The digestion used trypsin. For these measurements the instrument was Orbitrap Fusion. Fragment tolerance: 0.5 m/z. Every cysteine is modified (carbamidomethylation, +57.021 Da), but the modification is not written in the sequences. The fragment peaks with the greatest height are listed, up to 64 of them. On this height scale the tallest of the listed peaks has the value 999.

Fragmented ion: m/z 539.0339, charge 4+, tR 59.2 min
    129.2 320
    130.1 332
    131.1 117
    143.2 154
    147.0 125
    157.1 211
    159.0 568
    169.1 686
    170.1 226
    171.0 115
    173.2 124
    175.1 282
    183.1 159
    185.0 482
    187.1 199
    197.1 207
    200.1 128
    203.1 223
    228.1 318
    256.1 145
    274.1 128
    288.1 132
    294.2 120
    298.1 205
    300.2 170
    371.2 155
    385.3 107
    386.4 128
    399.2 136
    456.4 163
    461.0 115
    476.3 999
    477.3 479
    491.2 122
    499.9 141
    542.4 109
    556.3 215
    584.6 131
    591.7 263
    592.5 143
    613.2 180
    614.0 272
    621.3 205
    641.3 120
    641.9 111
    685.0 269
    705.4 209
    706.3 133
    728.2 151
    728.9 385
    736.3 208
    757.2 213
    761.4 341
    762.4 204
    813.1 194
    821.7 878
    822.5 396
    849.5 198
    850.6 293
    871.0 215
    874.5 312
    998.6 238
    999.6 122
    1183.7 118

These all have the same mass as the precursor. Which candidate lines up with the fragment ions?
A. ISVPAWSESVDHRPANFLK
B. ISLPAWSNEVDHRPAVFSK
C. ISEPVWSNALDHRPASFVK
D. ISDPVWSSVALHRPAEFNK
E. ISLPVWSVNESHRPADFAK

Answer: D (ISDPVWSSVALHRPAEFNK). Match counts for b and y ions: 6 for A, 4 for B, 3 for C, 15 for D and 6 for E.

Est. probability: 99%
Fragment assignments: y1 147.0 | y6 705.4 | y8 998.6 | y8²⁺ 499.9 | y9²⁺ 556.3 | y10²⁺ 591.7 | y11²⁺ 641.3 | y12²⁺ 685.0 | y14²⁺ 821.7 | y15²⁺ 871.0 | y1-H2O 129.2 | y1-NH3 130.1 | b2-H2O 183.1 | b3-H2O 298.1 | a2 173.2 | a3 288.1 | imm(W) 159.0 | y8 isotope 999.6